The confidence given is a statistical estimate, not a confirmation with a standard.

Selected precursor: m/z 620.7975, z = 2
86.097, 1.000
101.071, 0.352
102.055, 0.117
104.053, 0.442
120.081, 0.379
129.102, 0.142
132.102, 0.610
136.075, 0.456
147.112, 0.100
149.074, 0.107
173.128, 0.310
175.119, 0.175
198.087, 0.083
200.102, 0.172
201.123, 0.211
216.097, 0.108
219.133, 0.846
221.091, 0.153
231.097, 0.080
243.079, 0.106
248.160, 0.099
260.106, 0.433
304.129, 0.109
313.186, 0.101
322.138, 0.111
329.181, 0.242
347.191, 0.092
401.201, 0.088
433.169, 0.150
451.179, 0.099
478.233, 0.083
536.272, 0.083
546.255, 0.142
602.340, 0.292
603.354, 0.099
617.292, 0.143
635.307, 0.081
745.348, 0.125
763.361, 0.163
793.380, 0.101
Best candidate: YGTELAQMQSL (prob. 0.99)
PTMs: none
Formula: C53H85N13O19S
Calculated mass: 1239.5805 Da
Precursor mass error: -0.1 ppm
Explained intensity: 77%
Cleavages seen: 8 of 10
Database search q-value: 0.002
Source protein: Keratin, type I cuticular Ha7 (KRT37, O76014)
Location: 355-365
Precursor neutral mass: 1239.580 Da
Termini: one end was not made by the enzyme
Stretches of unproven order: Y1-G2, L5-A6
Ion assignments: 86.097 [Imm-L/I], 219.133 [y(2)], 132.102 [y(1)], 136.075 [Imm-Y], 104.053 [Imm-M], 260.106 [int. QM], 101.071 [Imm-Q], 329.181 [y(3)-18], 201.123 [y(2)-18], 200.102 [int. AQ], 763.361 [b(7)], 221.091 [b(2)], 433.169 [b(4)-18], 617.292 [b(6)-18], 546.255 [b(5)-18], 745.348 [b(7)-18], 102.055 [Imm-E], 322.138 [b(3)], 304.129 [b(3)-18], 216.097 [int. QS], 313.186 [int. LAQ], 451.179 [b(4)], 347.191 [y(3)], 401.201 [int. GTEL], 198.087 [int. QS-18], 478.233 [y(4)], 635.307 [b(6)], 231.097 [int. TE]

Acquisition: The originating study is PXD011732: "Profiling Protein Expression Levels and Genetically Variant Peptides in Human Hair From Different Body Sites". Biological source: Homo sapiens. Digestion of the proteins employed trypsin. MS2 spectra: HCD, acquired on Q Exactive.